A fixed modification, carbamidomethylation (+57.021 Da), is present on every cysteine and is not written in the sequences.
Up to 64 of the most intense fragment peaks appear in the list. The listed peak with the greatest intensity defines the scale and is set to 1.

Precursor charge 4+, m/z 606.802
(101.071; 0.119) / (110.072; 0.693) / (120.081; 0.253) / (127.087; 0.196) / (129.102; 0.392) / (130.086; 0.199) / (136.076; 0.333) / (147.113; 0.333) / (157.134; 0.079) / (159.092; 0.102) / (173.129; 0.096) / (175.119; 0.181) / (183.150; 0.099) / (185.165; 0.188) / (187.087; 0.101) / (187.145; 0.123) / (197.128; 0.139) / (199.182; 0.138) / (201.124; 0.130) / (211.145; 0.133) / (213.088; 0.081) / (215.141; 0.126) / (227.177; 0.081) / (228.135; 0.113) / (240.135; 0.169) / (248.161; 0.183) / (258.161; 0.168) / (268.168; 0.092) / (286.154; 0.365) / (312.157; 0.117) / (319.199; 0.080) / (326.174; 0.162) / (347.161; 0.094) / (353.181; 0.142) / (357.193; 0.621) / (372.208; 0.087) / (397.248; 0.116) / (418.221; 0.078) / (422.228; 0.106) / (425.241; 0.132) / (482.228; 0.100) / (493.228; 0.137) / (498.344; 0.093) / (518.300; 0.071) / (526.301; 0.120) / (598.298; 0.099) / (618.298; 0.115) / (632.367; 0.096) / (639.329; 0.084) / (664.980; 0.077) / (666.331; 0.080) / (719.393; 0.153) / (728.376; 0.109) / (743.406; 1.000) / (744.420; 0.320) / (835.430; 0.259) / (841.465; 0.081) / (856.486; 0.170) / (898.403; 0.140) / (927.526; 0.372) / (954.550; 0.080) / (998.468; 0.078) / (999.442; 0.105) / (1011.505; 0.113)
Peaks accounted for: imm. Q (101.071), imm. H (110.072), y1-18 (129.102), y1-17 (130.086), imm. Y (136.076), y1 (147.113), y2 (248.161), a3 (268.168), y8^3 (286.154), y3 (319.199), b11^2 (618.298), y6 (632.367), b18^3 (664.980), b12-17^2 (666.331), y7 (719.393), b8 (898.403), b9 (1011.505)
Shortlist:
  [Gln->pyro-Glu]-QAISTHYNLHSLYGHSEAIATK (0.90)
Modified residues: cyclisation to pyroglutamate on the N-terminus; Calculated monoisotopic mass: 2423.1870 Da; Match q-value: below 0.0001; Protein match: P-type domain-containing protein (DPMN_025947, A0A9D4LRZ4); Location: 579-600; Neutral mass: 2423.179 Da; Residues the ladder does not order: Q1-N8, H10-S11, L12-G14, E17-A18

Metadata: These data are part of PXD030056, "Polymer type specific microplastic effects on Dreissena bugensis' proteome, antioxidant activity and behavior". The sample material stems from Dreissena rostriformis bugensis. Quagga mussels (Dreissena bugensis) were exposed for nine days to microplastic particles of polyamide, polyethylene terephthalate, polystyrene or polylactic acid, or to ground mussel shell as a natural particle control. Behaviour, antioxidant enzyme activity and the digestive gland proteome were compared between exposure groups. Recorded for this sample: material: digestive gland. Enzyme: trypsin. MS used: Q Exactive HF-X.